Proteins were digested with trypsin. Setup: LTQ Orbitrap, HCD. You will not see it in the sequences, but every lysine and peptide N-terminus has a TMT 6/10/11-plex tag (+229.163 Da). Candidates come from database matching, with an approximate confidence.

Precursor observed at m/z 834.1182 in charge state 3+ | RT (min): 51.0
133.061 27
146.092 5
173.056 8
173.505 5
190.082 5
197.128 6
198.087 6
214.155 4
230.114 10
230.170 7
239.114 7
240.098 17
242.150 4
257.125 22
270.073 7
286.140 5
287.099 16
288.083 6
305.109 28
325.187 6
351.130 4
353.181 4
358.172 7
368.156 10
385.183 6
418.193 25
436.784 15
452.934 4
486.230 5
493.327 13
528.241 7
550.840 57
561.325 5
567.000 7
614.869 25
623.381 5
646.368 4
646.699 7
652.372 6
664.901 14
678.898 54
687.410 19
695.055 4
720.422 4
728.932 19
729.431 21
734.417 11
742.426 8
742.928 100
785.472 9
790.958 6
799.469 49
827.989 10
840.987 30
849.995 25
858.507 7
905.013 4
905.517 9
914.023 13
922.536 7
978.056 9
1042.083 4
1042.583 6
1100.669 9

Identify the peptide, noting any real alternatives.
GKVEIDQQQLTQQQLN[Deamidated]GN (very high, 98%)

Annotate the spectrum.
y1+ (133.061); y2-NH3+ (173.056); y2+ (190.082); int(QL-CO) (214.155); int(TQ) (230.114); whole tag (230.170); int(QL) (242.150); int(QQ) (257.125); int(LN[Deamidated]G) (286.140); y3-H2O+ (287.099); y3-NH3+ (288.083); y3+ (305.109); int(TQQ) (358.172); int(QQQ) (385.183); y4+ (418.193); b4++ (436.784); int(TQQQ) (486.230); b5++ (493.327); b6++ (550.840); b7++ (614.869); b8++ (678.898); b9-NH3++ (734.417); b9++ (742.928); b10-NH3++ (790.958); b10++ (799.469); b11-H2O++ (840.987); b11++ (849.995); b12-H2O++ (905.013); b12-NH3++ (905.517); b12++ (914.023); b13++ (978.056); b14++ (1042.083); b14++ iso1 (1042.583); b6+ (1100.669)

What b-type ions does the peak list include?
b4, b5, b6, b7, b8, b9, b10, b11, b12, b13 and b14.

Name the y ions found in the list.
y1, y2, y3 and y4.

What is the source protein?
PHD finger protein 6 (PHF6, Q8IWS0), residues 348 to 365.